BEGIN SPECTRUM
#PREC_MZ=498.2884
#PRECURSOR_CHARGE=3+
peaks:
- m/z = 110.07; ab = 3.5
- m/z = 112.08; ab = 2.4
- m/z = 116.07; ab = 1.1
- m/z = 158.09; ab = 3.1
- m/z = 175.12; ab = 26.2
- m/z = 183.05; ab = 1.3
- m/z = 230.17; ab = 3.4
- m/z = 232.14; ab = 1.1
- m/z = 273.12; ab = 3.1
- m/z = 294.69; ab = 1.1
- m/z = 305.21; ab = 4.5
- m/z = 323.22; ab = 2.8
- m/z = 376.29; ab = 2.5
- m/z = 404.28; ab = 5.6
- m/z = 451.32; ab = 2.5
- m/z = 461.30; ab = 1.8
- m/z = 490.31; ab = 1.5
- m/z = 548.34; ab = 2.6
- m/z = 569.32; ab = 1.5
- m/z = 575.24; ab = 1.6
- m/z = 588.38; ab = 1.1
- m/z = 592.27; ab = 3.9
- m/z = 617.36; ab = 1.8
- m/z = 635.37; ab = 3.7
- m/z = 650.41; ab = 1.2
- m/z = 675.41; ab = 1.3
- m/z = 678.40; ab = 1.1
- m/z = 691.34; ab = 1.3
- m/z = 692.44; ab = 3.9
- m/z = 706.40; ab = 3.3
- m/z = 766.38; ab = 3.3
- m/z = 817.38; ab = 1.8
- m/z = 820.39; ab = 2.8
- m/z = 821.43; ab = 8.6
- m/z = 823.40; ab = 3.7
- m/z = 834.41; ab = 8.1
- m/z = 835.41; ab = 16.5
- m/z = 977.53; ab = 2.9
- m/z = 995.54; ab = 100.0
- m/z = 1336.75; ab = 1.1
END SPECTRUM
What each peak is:
* 305.21 = whole tag
* 110.07 = imm(H)
* 451.32 = y1
* 569.32 = b2
* 294.69 = y2++
* 678.40 = a3
* 588.38 = y2
Interpretation: (+304.21)-TYHQAHK(+304.21)
P(correct): 85%
PTMs: a TMTpro tag on the N-terminus and a TMTpro tag on K7
Formula: C55[13C]14H107N15[15N]4O17
Calculated monoisotopic mass: 1491.8443 Da
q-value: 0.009
Source protein: Thymocyte nuclear protein 1 (Thyn1, Q91YJ3)
Taxon: Mus musculus
Neutral mass: 1491.843 Da
Order not fixed by the main ion series: T1-Y2, H3-A5

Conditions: The biological material was derived from Mus musculus. Experimental condition: strain: C57BL/6J; genotype: wild type; mixed in run: ages 6, 15, 24 and 30 months. Proteins were digested with trypsin. Measured on Orbitrap Fusion Lumos.